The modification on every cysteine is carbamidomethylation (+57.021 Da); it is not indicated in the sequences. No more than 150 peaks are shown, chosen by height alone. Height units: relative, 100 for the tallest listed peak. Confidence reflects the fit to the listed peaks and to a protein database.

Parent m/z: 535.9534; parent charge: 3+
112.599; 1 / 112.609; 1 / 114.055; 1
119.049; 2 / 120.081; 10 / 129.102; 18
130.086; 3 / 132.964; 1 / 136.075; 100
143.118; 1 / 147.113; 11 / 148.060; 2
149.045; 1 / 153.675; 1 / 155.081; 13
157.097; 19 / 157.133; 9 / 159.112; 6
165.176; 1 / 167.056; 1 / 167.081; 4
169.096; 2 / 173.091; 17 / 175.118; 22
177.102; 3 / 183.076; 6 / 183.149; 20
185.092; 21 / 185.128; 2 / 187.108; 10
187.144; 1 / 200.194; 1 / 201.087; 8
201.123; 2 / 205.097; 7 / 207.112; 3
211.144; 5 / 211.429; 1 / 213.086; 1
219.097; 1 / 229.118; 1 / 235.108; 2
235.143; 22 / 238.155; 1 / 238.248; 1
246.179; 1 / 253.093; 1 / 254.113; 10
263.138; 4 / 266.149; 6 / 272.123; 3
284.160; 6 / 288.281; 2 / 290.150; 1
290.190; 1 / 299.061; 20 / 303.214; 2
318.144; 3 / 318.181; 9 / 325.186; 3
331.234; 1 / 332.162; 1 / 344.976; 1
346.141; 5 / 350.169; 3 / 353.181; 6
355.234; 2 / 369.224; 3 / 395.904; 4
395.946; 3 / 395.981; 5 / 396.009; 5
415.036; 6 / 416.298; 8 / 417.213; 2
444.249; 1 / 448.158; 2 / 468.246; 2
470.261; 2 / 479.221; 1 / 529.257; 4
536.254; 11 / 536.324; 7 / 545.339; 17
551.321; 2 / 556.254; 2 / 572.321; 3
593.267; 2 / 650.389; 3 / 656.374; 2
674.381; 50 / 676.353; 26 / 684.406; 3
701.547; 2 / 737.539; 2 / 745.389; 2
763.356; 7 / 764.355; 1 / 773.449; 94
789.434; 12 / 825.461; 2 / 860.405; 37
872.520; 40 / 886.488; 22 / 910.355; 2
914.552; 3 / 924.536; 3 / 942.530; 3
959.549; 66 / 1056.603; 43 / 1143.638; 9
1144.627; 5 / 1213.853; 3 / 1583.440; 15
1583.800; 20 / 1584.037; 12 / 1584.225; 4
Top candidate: EAYVSPSVVEELKR (confidence 99%)
Modified residues: none; Elemental formula: C71H116N18O24; Monoisotopic mass: 1604.8410 Da; Backbone bonds with an ion: 11 of 13; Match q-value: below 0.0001; Organism: Schistosoma mansoni; Measured neutral mass: 1604.838 Da; Order not fixed by the main ion series: E1-A2, Y3-V4
Fragment annotation:
| m/z | ion |
|---|---|
| 136.08 | imm Y |
| 157.10 | int. SP-CO |
| 159.11 | int. VS-CO |
| 167.08 | int. SP-H2O |
| 169.10 | int. VS-H2O |
| 173.09 | a2 |
| 175.12 | y1 |
| 183.08 | b2-H2O |
| 185.09 | int. SP |
| 187.11 | int. VS |
| 201.09 | b2 |
| 201.12 | int. VE-CO |
| 207.11 | int. AY-CO |
| 229.12 | int. VE |
| 235.11 | int. AY |
| 235.14 | int. YV-CO |
| 254.11 | int. SPS-H2O |
| 263.14 | int. YV |
| 266.15 | int. VSP-H2O |
| 272.12 | int. SPS |
| 284.16 | int. VSP |
| 303.21 | y2 |
| 332.16 | int. YVS-H2O |
| 346.14 | b3-H2O |
| 350.17 | int. YVS |
| 416.30 | y3 |
| 545.34 | y4 |
| 572.32 | y10++ |
| 656.37 | y5-H2O |
| 674.38 | y5 |
| 773.45 | y6 |
| 872.52 | y7 |
| 942.53 | y8-NH3 |
| 959.55 | y8 |
| 1056.60 | y9 |
| 1143.64 | y10 |
Apparently also in the isolation window: ALPLSEELAK/2 at m/z 535.81, with y1 147.11, b2 185.13, y3 331.23, y6 676.35, y7 789.43, y8 886.49

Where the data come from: Sample organism: Schistosoma mansoni. Experimental condition: material: esophageal fragment of adult worm; time: adult, 45 days after mouse infection. For digestion, trypsin was used. Tandem mass spectra were obtained on Q Exactive HF.